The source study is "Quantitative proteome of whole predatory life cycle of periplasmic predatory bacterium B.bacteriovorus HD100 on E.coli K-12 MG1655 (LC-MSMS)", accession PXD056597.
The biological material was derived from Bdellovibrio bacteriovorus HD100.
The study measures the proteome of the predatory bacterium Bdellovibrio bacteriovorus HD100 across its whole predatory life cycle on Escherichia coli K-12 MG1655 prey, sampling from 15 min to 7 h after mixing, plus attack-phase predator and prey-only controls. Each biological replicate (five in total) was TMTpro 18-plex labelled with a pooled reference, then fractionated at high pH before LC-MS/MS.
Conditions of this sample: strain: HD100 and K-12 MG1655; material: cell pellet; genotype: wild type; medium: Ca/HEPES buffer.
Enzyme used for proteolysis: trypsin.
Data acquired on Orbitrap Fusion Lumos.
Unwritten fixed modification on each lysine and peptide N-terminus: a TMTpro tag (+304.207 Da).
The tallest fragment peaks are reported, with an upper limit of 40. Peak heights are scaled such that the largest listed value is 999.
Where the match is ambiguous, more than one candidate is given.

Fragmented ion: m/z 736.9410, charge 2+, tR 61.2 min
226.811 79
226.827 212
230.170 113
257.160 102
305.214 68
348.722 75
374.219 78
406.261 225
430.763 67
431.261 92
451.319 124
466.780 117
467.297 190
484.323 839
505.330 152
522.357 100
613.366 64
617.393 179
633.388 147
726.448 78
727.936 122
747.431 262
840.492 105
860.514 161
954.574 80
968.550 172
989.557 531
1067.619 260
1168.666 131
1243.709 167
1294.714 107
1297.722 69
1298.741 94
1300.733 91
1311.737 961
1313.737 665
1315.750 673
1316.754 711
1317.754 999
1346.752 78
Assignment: TVQNLEPIVR
How sure: very strong, 99%
Runners-up: none close
Formula: C59[13C]7H114N16[15N]2O19; Theoretical neutral mass: 1471.8683 Da; Cleavages seen: 6 of 9; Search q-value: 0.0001; Species: Bdellovibrio bacteriovorus; Residues whose order the peaks leave open: P7-R10
Matched peaks: 257.16: y2-NH3, 305.21: intact tag, 406.26: b1, 467.30: y4-NH3, 484.32: y4, 505.33: b2, 613.37: y5, 633.39: b3, 726.45: y6, 727.94: parent-H2O(2+), 747.43: b4, 840.49: y7, 860.51: b5, 968.55: y8, 989.56: b6, 1067.62: y9